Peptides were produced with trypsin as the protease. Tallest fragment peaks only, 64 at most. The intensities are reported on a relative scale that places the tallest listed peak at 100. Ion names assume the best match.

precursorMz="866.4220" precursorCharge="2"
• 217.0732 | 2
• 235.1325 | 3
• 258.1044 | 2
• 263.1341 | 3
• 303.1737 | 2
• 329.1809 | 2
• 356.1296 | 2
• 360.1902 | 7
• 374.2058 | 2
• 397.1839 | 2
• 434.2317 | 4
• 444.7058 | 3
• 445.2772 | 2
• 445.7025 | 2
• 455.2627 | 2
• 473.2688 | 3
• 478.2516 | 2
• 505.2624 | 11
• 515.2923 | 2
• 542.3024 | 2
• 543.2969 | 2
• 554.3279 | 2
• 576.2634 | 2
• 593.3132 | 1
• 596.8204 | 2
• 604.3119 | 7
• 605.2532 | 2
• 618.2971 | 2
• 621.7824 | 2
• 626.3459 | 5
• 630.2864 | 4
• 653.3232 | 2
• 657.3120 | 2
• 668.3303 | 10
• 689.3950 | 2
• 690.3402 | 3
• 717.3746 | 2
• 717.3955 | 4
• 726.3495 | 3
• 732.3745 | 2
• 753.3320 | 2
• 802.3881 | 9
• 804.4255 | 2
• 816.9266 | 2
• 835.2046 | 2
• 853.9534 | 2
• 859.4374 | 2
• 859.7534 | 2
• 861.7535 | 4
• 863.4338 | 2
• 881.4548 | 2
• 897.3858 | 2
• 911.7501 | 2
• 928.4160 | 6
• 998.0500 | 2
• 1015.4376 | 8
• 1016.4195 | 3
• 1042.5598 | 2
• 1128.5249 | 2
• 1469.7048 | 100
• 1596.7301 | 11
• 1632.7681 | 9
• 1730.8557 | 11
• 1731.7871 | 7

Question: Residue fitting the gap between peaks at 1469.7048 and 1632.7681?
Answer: The separation is 163.0633, consistent with tyrosine (Y) at residue mass 163.0633.

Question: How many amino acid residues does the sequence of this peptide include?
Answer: 15 amino acid residues.

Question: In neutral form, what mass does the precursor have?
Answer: From (m/z − 1.00728) × 2 we get 1730.829 Da.

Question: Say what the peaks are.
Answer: 434.2317 [y4]; 505.2624 [y5 +A]; 668.3303 [y6 +Y]; 928.4160 [y8 +EM]; 1015.4376 [y9 +S]; 1128.5249 [y10 +L]; 630.2864 [y11++ +M]; 1469.7048 [y13 +PI]; 1632.7681 [y14 +Y]; 263.1341 [b2 +VY]; 360.1902 [b3 +P]; 473.2688 [b4 +I]; 604.3119 [b5 +M]; 717.3955 [b6 +L]; 804.4255 [b7 +S]; 621.7824 [y11-NH3++]; 726.3495 [y13-H2O++]; 455.2627 [b4-H2O]; 445.2772 [a4]; 689.3950 [a6]; 374.2058 [int(YPI)]

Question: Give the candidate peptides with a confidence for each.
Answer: VYPIMLSEMYASATR
Match probability: 99%

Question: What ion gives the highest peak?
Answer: m/z 1469.7048: y13, the last 13 residues (PIMLSEMYASATR), charge 1+.

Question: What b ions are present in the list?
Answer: b2, b3, b4, b5, b6 and b7.